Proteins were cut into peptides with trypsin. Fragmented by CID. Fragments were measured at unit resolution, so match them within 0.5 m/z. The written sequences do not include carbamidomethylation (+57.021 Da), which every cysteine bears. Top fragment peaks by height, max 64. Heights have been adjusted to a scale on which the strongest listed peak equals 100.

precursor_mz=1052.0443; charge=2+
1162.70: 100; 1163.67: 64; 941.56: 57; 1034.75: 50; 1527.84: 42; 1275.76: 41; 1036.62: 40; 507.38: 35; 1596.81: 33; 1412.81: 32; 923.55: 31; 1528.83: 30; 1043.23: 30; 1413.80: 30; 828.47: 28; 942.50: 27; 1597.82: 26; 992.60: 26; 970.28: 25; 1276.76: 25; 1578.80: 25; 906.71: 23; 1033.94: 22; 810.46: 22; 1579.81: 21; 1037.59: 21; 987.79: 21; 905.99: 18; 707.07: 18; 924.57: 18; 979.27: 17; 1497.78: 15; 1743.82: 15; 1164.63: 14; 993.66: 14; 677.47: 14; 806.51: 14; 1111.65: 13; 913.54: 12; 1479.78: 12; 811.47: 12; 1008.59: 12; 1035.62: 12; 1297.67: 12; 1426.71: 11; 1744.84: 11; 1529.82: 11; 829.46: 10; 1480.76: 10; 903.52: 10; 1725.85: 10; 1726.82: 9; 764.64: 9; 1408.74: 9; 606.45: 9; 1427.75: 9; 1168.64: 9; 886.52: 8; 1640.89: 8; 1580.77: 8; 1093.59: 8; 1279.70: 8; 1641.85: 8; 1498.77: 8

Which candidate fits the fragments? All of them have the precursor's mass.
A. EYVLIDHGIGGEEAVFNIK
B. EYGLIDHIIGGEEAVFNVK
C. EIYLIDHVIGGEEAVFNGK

B - EYGLIDHIIGGEEAVFNVK.

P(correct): 99%
Peak assignments: 507.38 -> y4, 606.45 -> y5, 677.47 -> y6, 707.07 -> y13(2+), 764.64 -> y14(2+), 806.51 -> y7, 810.46 -> b7-18, 811.47 -> b7-18 M+1, 828.47 -> b7, 829.46 -> b7 M+1, 905.99 -> y17(2+), 913.54 -> a8, 923.55 -> b8-18, 924.57 -> b8-18 M+1, 941.56 -> b8, 942.50 -> b8 M+1, 987.79 -> y18(2+), 992.60 -> y9, 993.66 -> y9 M+1, 1036.62 -> b9-18, 1037.59 -> b9-18 M+1, 1043.23 -> prec-18(2+), 1093.59 -> b10-18, 1111.65 -> b10, 1162.70 -> y11, 1163.67 -> y11 M+1, 1168.64 -> b11, 1275.76 -> y12, 1276.76 -> y12 M+1, 1279.70 -> b12-18, 1297.67 -> b12, 1408.74 -> b13-18, 1412.81 -> y13, 1413.80 -> y13 M+1, 1426.71 -> b13, 1427.75 -> b13 M+1, 1479.78 -> b14-18, 1480.76 -> b14-18 M+1, 1497.78 -> b14, 1498.77 -> b14 M+1, 1527.84 -> y14, 1528.83 -> y14 M+1, 1578.80 -> b15-18, 1579.81 -> b15-18 M+1, 1596.81 -> b15, 1597.82 -> b15 M+1, 1640.89 -> y15, 1641.85 -> y15 M+1, 1725.85 -> b16-18, 1726.82 -> b16-18 M+1, 1743.82 -> b16, 1744.84 -> b16 M+1